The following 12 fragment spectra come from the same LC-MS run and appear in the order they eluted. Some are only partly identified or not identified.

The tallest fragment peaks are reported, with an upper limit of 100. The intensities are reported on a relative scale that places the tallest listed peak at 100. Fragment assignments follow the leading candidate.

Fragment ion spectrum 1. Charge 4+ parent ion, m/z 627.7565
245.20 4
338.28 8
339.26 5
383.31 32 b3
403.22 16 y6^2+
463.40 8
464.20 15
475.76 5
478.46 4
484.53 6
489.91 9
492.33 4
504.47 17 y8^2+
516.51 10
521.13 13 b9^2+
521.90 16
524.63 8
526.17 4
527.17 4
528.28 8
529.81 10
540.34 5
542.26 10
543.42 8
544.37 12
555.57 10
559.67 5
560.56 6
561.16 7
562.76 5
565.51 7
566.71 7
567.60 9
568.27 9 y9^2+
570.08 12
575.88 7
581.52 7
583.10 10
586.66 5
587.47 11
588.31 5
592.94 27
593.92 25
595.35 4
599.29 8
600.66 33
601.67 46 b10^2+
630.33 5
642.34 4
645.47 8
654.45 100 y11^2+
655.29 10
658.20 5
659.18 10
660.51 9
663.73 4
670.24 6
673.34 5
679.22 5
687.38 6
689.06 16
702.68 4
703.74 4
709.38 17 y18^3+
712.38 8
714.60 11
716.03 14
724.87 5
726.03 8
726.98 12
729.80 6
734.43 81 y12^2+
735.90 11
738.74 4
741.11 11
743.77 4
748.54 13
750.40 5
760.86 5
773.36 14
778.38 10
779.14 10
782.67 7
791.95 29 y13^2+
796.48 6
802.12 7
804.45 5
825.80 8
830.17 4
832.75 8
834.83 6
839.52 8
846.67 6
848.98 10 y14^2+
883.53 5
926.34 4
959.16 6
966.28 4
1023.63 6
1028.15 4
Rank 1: RLLC[Carbamidomethyl]N[Ammonia-loss]GDNDC[Carbamidomethyl]GDQSDEANC[Carbamidomethyl]RR (low, 45%) or RLLC[Carbamidomethyl]NGDN[Ammonia-loss]DC[Carbamidomethyl]GDQSDEANC[Carbamidomethyl]RR (very low, 30%)
Observed mass: 2506.997 Da

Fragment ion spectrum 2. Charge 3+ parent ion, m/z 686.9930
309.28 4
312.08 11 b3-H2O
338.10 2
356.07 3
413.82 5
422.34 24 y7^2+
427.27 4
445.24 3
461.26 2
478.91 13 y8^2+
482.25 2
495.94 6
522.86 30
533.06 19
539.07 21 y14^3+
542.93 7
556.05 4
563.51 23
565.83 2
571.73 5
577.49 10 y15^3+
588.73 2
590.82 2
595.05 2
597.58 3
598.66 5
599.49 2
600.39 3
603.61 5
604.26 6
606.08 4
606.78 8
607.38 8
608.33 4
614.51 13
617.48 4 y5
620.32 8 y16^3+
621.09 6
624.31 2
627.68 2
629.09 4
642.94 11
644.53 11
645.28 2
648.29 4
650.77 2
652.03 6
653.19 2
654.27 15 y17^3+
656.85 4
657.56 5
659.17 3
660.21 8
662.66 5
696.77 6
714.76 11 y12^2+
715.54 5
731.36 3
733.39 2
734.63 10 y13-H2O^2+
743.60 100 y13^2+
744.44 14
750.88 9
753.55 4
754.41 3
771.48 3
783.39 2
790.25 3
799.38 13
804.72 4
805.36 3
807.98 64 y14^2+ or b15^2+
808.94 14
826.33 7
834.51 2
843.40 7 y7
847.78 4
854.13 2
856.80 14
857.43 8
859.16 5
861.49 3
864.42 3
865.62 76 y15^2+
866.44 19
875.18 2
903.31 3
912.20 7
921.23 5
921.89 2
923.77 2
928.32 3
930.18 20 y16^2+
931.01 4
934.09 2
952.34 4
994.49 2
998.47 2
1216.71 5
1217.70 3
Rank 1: [Formyl]-ATEDEGSEQKIPEATNRR (low, 60%) or AT[Formyl]EDEGSEQKIPEATNRR (very low, 25%)
Source protein: Antithrombin-III (SERPINC1, P01008) | Residues: 62-79 | Observed mass: 2057.957 Da

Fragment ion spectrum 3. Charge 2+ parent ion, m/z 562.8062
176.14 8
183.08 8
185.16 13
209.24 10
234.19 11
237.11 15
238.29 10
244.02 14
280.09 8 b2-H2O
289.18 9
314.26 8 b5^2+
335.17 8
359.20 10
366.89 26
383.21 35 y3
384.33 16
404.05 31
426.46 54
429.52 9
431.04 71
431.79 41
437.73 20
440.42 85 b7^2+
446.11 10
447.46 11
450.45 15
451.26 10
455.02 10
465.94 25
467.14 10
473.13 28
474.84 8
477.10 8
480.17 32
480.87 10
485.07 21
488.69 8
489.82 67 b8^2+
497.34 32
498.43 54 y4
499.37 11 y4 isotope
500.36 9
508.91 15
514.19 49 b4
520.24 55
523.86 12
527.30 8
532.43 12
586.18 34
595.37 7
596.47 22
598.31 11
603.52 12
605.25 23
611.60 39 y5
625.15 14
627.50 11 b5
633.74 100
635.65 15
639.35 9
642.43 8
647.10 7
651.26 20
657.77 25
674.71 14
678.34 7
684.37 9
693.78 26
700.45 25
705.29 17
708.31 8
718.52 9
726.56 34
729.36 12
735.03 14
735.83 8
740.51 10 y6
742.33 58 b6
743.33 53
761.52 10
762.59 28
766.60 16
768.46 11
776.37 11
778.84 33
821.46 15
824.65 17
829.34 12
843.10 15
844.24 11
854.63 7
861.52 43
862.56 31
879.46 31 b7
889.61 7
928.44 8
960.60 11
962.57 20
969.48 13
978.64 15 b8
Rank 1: [Formyl]-LRSEIDHVK (medium, 70%) or LRS[Formyl]EIDHVK (very low, 10%)
Observed mass: 1123.598 Da

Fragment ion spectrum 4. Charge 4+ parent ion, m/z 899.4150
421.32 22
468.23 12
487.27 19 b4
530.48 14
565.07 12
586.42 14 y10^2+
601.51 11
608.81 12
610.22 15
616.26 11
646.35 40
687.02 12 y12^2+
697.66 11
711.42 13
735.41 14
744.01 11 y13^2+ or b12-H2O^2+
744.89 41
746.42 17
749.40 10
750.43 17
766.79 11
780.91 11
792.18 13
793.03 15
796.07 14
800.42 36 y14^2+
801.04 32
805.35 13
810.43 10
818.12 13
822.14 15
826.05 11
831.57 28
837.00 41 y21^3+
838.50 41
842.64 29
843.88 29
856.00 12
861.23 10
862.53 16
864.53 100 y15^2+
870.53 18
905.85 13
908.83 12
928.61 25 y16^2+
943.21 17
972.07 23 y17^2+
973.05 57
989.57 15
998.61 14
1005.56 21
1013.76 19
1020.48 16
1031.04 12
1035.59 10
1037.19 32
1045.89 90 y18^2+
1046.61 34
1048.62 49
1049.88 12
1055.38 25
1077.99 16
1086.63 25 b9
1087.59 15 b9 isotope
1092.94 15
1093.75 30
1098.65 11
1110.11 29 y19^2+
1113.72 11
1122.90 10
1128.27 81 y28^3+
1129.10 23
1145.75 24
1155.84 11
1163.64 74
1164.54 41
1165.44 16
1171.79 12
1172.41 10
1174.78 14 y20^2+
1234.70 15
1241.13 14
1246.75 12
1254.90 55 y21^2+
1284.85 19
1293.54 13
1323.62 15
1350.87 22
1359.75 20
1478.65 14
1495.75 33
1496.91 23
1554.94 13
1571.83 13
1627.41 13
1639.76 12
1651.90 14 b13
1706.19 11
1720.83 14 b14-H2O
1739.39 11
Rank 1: VLNC[Carbamidomethyl]DKQEVC[Carbamidomethyl]EEFSQQLNSNGC[Carbamidomethyl]ITQQVHTK at M+1 (very low, 30%) or VLN[Deamidated]C[Carbamidomethyl]DKQEVC[Carbamidomethyl]EEFSQQLNSNGC[Carbamidomethyl]ITQQVHTK (very low, 25%) or VLNC[Carbamidomethyl]DKQ[Deamidated]EVC[Carbamidomethyl]EEFSQQLNSNGC[Carbamidomethyl]ITQQVHTK (very low, 15%) or VLNC[Carbamidomethyl]DKQEVC[Carbamidomethyl]EEFSQ[Deamidated]QLNSNGC[Carbamidomethyl]ITQQVHTK (very low, 10%)
Observed mass: 3593.631 Da (M+1 peak)

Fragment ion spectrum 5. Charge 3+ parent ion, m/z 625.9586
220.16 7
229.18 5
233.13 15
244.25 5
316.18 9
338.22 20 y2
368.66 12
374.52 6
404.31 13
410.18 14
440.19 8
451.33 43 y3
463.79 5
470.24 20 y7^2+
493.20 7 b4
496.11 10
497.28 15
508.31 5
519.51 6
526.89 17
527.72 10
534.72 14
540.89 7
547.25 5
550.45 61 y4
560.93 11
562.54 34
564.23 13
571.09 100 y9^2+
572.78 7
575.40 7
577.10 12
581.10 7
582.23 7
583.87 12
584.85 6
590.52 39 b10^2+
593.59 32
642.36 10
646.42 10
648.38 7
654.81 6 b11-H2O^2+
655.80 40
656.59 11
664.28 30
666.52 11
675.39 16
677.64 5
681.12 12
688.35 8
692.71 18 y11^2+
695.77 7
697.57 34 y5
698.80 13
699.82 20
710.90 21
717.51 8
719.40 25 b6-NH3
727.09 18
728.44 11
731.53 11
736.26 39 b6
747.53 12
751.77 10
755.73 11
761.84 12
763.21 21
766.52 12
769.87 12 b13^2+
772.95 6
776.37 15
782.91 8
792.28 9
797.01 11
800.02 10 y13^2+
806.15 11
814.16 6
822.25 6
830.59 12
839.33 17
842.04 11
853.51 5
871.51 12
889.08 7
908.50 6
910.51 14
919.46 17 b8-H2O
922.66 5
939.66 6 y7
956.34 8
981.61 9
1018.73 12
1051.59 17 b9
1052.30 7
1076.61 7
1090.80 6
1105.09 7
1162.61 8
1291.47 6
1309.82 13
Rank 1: YNSQNQ[Deamidated]SNNQFVLYR (very low, 35%) or YNSQN[Deamidated]QSNNQFVLYR (very low, 25%) or YN[Deamidated]SQNQSNNQFVLYR (very low, 20%) or YNSQNQSN[Deamidated]NQFVLYR (very low, 10%)
Source protein: Kininogen-1 (KNG1, P01042) | Residues: 44-58 | Observed mass: 1874.854 Da

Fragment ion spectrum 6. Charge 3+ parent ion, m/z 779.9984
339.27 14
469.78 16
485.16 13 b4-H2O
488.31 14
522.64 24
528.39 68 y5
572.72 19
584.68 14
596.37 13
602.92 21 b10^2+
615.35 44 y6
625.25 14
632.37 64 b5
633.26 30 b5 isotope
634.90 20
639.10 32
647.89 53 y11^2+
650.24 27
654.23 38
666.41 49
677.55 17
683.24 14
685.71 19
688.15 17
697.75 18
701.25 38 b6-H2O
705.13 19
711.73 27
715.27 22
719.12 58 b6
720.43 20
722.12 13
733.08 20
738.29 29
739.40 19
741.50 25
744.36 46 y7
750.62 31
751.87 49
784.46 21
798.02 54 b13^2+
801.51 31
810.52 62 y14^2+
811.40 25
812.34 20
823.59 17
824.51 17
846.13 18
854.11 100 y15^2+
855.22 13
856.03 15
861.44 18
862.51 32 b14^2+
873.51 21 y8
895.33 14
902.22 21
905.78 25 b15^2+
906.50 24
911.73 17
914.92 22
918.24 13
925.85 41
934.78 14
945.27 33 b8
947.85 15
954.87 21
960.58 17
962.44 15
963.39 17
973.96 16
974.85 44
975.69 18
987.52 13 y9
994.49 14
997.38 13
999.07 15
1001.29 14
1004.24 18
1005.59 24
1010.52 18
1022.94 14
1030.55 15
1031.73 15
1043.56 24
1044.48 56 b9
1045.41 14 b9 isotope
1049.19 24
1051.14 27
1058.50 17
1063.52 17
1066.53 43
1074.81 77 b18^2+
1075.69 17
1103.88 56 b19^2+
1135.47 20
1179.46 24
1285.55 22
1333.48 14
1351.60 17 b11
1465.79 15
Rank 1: C[Pyro-carbamidomethyl]C[Carbamidomethyl]KAESPEVC[Carbamidomethyl]FNEESPKIGN (medium, 70%)
Observed mass: 2336.973 Da

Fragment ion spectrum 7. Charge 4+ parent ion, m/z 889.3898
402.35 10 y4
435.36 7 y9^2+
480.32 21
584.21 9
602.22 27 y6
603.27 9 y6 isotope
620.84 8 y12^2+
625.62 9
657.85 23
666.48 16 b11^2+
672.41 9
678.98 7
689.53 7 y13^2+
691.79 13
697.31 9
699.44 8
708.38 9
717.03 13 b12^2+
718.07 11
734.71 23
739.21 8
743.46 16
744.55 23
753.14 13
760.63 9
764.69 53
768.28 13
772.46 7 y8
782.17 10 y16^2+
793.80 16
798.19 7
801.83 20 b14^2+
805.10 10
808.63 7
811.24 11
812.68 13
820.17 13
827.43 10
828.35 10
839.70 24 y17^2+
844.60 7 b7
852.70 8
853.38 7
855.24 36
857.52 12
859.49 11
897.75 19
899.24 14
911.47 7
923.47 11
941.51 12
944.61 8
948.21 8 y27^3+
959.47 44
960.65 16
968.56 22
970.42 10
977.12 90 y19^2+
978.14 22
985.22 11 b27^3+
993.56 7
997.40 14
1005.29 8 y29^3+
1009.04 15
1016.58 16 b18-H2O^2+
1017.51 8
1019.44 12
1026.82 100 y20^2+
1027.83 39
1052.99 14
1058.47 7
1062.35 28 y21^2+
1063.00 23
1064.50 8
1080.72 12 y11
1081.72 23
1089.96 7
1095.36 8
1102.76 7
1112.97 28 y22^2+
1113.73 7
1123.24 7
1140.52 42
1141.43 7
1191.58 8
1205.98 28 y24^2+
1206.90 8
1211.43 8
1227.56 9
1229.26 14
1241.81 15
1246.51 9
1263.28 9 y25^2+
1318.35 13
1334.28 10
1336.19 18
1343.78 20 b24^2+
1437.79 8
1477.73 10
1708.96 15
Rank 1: QC[Carbamidomethyl]RPNGMWDGETAVC[Carbamidomethyl]DN[Deamidated]GAGHC[Carbamidomethyl]PNPGISLGAVR (fairly high, 90%) or QC[Carbamidomethyl]RPNGMWDGETAVC[Carbamidomethyl]DNGAGHC[Carbamidomethyl]PN[Deamidated]PGISLGAVR (very low, 10%)
Source protein: Complement C2 (C2, P06681) | Residues: 130-162 | Observed mass: 3553.530 Da

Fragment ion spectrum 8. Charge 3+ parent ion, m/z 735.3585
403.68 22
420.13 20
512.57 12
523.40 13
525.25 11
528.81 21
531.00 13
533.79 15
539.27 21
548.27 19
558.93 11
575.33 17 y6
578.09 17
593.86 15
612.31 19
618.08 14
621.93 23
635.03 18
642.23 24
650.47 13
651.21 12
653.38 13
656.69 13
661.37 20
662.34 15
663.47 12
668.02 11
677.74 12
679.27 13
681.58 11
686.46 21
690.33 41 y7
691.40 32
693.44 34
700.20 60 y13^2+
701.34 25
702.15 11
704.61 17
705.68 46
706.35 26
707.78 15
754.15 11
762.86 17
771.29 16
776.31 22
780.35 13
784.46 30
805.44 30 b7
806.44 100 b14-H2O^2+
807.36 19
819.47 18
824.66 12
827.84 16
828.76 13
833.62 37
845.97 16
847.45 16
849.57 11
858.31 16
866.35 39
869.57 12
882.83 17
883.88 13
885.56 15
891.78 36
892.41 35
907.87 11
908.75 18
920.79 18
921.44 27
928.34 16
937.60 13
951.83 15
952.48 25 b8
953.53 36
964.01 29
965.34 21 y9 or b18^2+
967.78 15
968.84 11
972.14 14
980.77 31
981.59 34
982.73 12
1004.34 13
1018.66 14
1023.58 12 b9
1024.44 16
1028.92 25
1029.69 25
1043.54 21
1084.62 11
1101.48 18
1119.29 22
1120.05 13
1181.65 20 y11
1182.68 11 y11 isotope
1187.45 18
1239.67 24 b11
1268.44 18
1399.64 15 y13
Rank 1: [Formyl]-RLYGSEAFATDFQDSAAAKK (low, 60%) or RLYGS[Formyl]EAFATDFQDSAAAKK (very low, 20%)
Source protein: Alpha-1-antichymotrypsin (SERPINA3, P01011) | Residues: 159-178 | Observed mass: 2203.054 Da

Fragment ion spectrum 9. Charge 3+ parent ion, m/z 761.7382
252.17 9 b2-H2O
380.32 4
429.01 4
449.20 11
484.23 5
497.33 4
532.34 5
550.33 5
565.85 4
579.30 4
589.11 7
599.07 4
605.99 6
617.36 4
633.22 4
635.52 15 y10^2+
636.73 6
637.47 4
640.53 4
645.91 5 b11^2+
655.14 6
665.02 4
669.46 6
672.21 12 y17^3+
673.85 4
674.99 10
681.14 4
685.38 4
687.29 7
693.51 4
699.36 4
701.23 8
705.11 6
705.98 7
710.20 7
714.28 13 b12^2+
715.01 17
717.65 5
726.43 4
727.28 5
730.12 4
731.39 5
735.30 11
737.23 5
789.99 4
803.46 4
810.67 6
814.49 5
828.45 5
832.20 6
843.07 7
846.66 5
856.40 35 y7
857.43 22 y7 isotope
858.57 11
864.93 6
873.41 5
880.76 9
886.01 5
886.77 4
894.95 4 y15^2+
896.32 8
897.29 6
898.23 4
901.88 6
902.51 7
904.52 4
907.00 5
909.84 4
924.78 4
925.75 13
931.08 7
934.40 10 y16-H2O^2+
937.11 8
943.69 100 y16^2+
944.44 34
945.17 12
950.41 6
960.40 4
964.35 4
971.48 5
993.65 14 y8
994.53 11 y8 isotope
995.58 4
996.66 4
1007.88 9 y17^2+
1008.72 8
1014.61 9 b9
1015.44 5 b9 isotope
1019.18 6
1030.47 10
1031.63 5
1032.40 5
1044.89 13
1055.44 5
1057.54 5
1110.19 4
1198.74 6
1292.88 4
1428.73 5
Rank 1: [Formyl]-LKKPVAFSDYIHPVC[Carbamidomethyl]LPDR (medium, 75%)
Observed mass: 2282.193 Da

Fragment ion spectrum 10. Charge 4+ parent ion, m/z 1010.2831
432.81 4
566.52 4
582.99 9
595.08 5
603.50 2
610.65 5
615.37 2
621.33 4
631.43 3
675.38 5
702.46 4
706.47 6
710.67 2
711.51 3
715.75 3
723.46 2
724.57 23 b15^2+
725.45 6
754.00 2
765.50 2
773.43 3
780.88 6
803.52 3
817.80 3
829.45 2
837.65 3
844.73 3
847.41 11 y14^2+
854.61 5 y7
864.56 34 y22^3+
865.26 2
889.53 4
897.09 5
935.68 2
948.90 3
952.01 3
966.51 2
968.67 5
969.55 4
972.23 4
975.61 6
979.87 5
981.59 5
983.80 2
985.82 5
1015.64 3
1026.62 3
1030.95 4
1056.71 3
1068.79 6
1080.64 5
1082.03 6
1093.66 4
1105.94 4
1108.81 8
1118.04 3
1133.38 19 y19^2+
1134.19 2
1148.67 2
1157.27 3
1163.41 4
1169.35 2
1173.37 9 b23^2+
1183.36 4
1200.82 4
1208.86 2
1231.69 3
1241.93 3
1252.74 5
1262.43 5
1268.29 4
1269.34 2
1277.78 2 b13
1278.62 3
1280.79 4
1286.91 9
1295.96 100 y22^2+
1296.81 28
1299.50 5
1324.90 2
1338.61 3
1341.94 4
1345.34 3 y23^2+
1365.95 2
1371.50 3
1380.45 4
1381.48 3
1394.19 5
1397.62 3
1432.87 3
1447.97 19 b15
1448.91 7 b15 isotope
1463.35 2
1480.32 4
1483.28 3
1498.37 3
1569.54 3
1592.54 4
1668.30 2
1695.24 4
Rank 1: AVLHIGEKGTEAAAVPEVELSDQPENTFLHPIIQIDR at M+1 (medium, 80%) or AVLHIGEKGTEAAAVPEVELSDQPEN[Deamidated]TFLHPIIQIDR (very low, 5%)
Source protein: Thyroxine-binding globulin (SERPINA7, P05543) | Residues: 353-389 | Observed mass: 4037.103 Da (M+1 peak)

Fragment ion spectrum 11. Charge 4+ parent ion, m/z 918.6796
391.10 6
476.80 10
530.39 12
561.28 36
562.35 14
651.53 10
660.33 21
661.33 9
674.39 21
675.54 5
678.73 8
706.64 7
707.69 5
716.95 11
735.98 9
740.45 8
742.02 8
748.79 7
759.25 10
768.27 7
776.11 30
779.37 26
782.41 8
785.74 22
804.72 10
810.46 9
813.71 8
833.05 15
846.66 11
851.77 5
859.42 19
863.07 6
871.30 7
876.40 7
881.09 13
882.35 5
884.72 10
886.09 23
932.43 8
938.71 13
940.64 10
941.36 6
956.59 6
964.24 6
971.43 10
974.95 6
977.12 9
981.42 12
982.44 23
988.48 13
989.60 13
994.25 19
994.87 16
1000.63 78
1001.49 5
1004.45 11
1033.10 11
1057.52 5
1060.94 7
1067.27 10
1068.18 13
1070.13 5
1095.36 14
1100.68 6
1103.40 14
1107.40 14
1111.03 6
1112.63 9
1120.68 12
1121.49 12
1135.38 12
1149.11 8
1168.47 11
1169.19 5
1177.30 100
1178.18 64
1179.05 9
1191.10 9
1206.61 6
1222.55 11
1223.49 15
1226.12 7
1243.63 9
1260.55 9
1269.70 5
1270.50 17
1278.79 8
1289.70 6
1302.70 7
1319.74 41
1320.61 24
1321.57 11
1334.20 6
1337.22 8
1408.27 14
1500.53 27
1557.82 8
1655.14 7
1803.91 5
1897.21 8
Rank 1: no peptide assigned
Observed mass: 3670.689 Da

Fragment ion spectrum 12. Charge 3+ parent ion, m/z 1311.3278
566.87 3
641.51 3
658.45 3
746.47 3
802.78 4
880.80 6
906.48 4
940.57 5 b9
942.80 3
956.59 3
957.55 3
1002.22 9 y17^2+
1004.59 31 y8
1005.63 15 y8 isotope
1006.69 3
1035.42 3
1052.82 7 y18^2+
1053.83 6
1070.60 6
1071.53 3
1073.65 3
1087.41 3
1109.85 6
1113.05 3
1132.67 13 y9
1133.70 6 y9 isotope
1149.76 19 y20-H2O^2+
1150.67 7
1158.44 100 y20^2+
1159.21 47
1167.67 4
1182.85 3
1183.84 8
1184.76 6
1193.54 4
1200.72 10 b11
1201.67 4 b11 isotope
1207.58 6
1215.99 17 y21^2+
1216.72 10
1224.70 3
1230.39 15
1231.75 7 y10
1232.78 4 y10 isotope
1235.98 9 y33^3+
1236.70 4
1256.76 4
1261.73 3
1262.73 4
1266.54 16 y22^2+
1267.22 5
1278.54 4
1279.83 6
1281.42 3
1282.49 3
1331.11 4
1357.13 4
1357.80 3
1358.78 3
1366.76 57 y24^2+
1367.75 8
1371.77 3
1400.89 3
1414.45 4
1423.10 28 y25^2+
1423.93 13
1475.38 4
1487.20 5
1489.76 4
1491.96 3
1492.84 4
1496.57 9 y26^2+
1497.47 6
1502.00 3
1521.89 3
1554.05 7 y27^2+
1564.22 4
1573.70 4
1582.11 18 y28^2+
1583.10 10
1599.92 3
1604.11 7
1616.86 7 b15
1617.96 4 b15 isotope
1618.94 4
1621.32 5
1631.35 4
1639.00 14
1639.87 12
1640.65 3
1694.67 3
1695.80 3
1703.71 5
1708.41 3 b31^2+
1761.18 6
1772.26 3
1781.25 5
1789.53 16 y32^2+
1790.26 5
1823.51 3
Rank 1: ILQGNENGNFIISTDPN[Deamidated]TNEGVLC[Carbamidomethyl]VVKPLNYEVNR (very low, 35%) or ILQGNENGNFIISTDPNTN[Deamidated]EGVLC[Carbamidomethyl]VVKPLNYEVNR (very low, 20%) or ILQGNENGNFIISTDPNTNEGVLC[Carbamidomethyl]VVKPLN[Deamidated]YEVNR (very low, 15%) or ILQGNENGNFIISTDPNTNEGVLC[Carbamidomethyl]VVKPLNYEVN[Deamidated]R (very low, 15%)
Source protein: Desmocollin-1 (DSC1, Q08554) | Residues: 394-428 | Observed mass: 3930.962 Da

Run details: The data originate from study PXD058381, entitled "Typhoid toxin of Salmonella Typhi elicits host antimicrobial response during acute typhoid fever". Species of origin: Homo sapiens. The digestion used trypsin. Data were collected with CID fragmentation on LTQ Orbitrap Elite. MS2 resolution: low (0.5 m/z tolerance).